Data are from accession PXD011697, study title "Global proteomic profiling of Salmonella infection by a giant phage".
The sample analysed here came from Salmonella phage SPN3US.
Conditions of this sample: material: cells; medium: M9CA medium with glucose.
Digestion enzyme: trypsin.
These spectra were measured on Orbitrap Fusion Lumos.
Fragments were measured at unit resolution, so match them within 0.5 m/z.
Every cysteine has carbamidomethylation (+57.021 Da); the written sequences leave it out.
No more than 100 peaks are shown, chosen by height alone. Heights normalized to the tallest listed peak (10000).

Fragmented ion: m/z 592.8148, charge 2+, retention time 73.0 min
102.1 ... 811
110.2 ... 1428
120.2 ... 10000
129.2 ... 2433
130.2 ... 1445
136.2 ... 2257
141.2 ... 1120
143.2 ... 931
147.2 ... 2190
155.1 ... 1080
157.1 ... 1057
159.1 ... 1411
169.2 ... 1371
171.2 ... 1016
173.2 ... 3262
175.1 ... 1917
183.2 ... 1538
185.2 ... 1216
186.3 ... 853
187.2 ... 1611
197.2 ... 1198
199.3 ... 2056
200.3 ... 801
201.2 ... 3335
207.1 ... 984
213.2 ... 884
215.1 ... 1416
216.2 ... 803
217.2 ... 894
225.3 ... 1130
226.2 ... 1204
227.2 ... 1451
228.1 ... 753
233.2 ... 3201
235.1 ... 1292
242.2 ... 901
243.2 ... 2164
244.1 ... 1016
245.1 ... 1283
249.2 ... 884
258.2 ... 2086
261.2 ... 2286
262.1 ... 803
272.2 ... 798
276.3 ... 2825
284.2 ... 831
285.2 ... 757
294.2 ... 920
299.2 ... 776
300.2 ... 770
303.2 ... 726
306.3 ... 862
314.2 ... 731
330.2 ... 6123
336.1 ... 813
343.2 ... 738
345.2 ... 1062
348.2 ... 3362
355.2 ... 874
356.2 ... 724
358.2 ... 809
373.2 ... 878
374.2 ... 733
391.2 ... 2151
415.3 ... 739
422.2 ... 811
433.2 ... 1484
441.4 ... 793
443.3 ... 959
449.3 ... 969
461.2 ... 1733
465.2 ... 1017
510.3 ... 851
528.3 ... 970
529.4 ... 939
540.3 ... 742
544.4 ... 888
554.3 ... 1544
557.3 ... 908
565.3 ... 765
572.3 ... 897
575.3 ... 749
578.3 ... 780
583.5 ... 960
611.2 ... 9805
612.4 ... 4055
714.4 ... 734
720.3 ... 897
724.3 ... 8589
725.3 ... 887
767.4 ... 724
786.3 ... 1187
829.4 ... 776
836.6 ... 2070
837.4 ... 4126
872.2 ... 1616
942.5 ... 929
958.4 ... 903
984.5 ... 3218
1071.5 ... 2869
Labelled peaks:
147.2,y1 +K
276.3,y2 +E
391.2,y3 +D
554.3,y4 +Y
611.2,y5 +G
306.3,y5 2+
724.3,y6 +I
837.4,y7 +L
984.5,y8 +F
1071.5,y9 +S
201.2,b2 +LS
348.2,b3 +F
461.2,b4 +L
258.2,y2-H2O
373.2,y3-H2O
183.2,b2-H2O
330.2,b3-H2O
443.3,b4-H2O
173.2,a2
433.2,a4
120.2,imm(F)
136.2,imm(Y)
612.4,y5 M+1
725.3,y6 M+1
Ranking:
- LSFLIGYDEK | very strong, 99%
Molecular formula: C56H85N11O17
Error: +2.2 ppm
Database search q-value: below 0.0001